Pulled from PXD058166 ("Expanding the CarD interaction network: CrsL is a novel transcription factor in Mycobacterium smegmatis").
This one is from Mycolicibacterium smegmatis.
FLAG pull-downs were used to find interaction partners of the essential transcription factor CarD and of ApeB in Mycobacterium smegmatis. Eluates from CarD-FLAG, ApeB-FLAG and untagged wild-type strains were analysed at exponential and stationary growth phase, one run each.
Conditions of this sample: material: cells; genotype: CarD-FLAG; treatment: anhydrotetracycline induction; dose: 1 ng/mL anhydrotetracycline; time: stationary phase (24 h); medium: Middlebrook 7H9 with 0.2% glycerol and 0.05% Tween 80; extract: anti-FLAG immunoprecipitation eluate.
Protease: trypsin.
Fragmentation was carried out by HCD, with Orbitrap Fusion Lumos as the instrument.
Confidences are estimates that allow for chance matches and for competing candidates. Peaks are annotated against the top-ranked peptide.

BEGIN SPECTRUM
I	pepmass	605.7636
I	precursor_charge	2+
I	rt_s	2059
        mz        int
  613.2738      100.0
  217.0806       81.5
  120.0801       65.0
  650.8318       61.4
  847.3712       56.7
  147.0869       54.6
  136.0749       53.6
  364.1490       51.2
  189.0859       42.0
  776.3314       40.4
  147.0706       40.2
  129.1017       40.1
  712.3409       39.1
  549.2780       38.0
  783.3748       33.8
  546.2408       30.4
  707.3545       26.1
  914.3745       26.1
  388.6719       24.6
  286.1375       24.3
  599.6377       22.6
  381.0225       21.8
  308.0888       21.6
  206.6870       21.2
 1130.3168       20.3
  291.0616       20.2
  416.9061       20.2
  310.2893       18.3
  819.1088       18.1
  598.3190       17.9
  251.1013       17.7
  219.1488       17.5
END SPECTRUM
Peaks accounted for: immonium F = 120.0801, immonium Y = 136.0749, a2 = 189.0859, b2 = 217.0806, b3 = 364.1490, y6^2 = 388.6719, y5-64 = 549.2780, y5 = 613.2738, y6-64 = 712.3409, y6 = 776.3314, y7-64 = 783.3748, y7 = 847.3712
Top candidate: SEFAYGSFM(+15.99)R (90%)
PTMs: oxidation on M9
Formula: C54H75N13O17S
Share of listed intensity explained: 54%